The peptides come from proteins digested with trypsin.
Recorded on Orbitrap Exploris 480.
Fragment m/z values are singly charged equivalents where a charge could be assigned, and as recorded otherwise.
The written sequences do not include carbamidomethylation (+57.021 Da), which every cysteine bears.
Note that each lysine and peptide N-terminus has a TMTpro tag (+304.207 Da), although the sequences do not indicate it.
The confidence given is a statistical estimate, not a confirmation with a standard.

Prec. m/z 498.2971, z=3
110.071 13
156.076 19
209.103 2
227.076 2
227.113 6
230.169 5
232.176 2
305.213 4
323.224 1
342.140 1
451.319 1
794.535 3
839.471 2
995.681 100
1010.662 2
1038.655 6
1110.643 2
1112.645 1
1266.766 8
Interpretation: KGPFIDAH, 99%
PTMs: only the fixed ones | Chemical formula: C57[13C]14H111N13[15N]4O17 | Calculated mass: 1491.8695 Da | Precursor mass error: -0.0 ppm | Matched intensity: 35% | Cleavages seen: 5 of 7
Annotation:
110.071: imm. H
156.076: y1+
209.103: y2-H2O+
227.113: y2+
305.213: intact tag
342.140: y3+
794.535: b2+
1010.662: a4+
1038.655: b4+
1266.766: b6+